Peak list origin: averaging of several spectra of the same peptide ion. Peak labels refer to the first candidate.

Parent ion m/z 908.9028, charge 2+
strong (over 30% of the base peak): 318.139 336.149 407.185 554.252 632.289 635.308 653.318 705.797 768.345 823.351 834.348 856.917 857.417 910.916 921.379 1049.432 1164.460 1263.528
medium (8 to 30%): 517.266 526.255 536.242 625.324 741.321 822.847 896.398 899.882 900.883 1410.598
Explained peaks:
517.266: y(5)
632.289: y(6) +D
834.348: y(8) +SD
921.379: y(9) +S
1049.432: y(10) +Q
1164.460: y(11) +D
1263.528: y(12) +V
1410.598: y(13) +F
705.797: y(13)^2
741.321: y(14)^2 +A
822.847: y(15)^2 +Y
336.149: b(3) +ATY
407.185: b(4) +A
554.252: b(5) +F
653.318: b(6) +V
768.345: b(7) +D
896.398: b(8) +Q
318.139: b(3)-H2O
536.242: b(5)-H2O
635.308: b(6)-H2O
526.255: a(5)
625.324: a(6)
899.882: p-H2O^2
823.351: y(15)^2 M+1
Peptide call: ATYAFVDQSSDDASSPR - very high
Modifications: none
Theoretical neutral mass: 1815.7911 Da
Cleavages seen: 10 of 16

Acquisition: Source organism: Zea mays. Ions fragmented via CID.